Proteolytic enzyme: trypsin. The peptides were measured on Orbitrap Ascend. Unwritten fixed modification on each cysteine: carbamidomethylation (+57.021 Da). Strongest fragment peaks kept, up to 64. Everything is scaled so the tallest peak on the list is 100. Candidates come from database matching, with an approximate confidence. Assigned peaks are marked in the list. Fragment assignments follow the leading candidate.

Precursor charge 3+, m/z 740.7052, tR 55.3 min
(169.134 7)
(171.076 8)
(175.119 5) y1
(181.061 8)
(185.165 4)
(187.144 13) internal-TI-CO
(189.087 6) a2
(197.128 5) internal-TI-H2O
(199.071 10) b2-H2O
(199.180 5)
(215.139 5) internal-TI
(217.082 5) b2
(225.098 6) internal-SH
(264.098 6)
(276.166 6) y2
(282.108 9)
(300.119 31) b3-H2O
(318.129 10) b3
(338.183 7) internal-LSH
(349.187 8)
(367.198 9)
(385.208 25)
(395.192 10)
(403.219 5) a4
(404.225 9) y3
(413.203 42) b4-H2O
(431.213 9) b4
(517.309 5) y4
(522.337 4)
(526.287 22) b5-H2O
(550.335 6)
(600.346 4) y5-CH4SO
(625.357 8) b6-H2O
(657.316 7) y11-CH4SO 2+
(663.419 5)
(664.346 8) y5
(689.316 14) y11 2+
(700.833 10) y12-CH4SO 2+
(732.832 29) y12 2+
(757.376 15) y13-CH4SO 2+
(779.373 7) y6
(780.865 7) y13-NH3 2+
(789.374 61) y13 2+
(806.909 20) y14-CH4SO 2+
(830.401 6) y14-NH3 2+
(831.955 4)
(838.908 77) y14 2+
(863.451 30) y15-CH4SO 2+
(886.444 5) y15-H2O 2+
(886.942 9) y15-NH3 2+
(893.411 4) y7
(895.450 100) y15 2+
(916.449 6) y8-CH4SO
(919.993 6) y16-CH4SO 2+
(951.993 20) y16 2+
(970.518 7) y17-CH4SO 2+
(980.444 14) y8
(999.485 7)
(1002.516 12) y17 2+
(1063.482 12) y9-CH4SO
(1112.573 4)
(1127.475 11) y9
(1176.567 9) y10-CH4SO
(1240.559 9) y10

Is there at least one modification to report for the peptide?
Yes, modified as follows: oxidation on M11 and oxidation on M15.

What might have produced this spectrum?
ESTILVLSHLM[Oxidation]SNDM[Oxidation]IQTR
Match confidence: high, 99%

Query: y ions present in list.
y1, y2, y3, y4, y5, y6, y7, y8, y9, y10, y11, y12, y13, y14, y15, y16 and y17.

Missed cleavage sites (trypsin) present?
None.